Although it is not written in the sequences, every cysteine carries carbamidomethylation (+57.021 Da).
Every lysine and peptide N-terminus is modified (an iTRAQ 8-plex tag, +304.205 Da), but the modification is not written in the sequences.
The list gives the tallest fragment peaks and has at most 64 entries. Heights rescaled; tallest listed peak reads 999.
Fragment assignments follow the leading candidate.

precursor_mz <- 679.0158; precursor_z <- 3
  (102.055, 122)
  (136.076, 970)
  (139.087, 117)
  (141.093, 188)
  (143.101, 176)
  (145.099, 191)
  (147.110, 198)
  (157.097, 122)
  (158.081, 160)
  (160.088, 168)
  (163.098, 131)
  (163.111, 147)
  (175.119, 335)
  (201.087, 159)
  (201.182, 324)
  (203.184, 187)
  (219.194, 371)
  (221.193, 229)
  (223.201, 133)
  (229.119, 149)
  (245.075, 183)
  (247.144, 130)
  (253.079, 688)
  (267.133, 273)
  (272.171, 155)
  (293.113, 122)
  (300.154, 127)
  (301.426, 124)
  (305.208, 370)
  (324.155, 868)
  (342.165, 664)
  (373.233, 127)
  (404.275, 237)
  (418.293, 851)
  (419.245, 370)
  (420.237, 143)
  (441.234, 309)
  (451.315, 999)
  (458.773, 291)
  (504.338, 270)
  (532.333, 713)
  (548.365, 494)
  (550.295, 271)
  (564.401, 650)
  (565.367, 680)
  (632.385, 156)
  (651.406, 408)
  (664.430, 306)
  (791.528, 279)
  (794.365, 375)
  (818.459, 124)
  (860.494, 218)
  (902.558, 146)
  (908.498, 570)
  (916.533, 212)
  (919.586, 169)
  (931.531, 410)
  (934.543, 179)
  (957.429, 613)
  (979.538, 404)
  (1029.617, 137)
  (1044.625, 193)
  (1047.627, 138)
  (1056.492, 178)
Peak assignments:
m/z 136.076: Imm-Y
m/z 418.293: b1
m/z 565.367: b2
m/z 957.429: y7
m/z 908.498: b5
m/z 979.538: b6
m/z 794.365: y6
m/z 175.119: y1
m/z 664.430: b3
m/z 550.295: y4
m/z 1056.492: y8
m/z 102.055: Imm-E
Leading candidate: IFVEDAVYDEFVER
Assignment confidence: high, 99%
Mods: only the fixed ones; Formula: C87[13C]7H139N20[15N]O29; Theoretical neutral mass: 2034.0253 Da; Mass error: +0.1 ppm; Explained intensity: 29%; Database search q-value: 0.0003; Organism: Penaeus vannamei; Observed mass: 2034.026 Da

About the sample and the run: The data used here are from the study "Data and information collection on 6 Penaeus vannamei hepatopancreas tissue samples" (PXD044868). The sample was obtained from Penaeus vannamei. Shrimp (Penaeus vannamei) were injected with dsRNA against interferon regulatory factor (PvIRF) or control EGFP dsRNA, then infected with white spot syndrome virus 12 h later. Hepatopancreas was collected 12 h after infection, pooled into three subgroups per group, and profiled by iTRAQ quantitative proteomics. Experimental condition: material: hepatopancreas; treatment: white spot syndrome virus infection; time: 12 h post infection. Protein cleavage by trypsin. Mass spectrometer: Q Exactive HF.